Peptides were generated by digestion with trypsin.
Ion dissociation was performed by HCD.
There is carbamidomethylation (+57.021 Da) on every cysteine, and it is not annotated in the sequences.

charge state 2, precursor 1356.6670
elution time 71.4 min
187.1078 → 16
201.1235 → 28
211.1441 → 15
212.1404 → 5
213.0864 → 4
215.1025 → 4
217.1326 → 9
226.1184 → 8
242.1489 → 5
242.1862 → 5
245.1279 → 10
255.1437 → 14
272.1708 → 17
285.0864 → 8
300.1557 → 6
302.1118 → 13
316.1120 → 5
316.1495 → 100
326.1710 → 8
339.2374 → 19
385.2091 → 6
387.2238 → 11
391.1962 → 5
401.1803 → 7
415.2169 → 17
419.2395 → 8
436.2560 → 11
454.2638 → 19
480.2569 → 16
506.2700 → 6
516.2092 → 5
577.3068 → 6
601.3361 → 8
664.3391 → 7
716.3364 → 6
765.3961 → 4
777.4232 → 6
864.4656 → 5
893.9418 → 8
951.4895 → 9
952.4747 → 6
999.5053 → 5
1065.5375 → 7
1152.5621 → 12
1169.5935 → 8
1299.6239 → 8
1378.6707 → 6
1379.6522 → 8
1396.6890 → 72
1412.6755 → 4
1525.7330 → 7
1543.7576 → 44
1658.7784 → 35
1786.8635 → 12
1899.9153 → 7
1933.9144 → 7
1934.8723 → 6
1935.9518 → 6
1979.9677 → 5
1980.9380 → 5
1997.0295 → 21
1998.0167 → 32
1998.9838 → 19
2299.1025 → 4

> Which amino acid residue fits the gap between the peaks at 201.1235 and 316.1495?
The gap is 115.0260, which matches aspartate (D), residue mass 115.0269.

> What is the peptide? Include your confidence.
SLDVWDPLKDFPFSNSSLSASFPR
How sure: confident, 99%

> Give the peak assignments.
187.11 is internal DV-CO; 201.12 is b2; 211.14 is internal PL; 213.09 is internal DP; 215.10 is internal DV; 217.13 is internal FP-CO; 242.19 is internal LK; 245.13 is internal FP; 255.14 is y2-NH3; 272.17 is y2; 302.11 is internal WD; 316.15 is b3; 326.17 is internal DPL; 339.24 is internal PLK; 387.22 is a4; 391.20 is internal KDF; 401.18 is internal DVW; 415.22 is b4; 419.24 is y3; 454.26 is internal DPLK; 506.27 is y4; 516.21 is internal DVWD; 577.31 is y5; 601.34 is internal PLKDF; 664.34 is y6; 716.34 is b6; 777.42 is y7; 864.47 is y8; 893.94 is y16(2+); 951.49 is y9; 1065.54 is y10; 1152.56 is y11; 1169.59 is b10; 1299.62 is y12; 1378.67 is y13-H2O; 1379.65 is y13-NH3; 1396.69 is y13; 1525.73 is y14-H2O; 1543.76 is y14; 1658.78 is y15; 1786.86 is y16; 1979.97 is y18-NH3; 1997.03 is y18; 1998.02 is y18 isotope

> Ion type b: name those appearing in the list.
b2, b3, b4, b6 and b10.

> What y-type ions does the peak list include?
y2, y3, y4, y5, y6, y7, y8, y9, y10, y11, y12, y13, y14, y15, y16 and y18.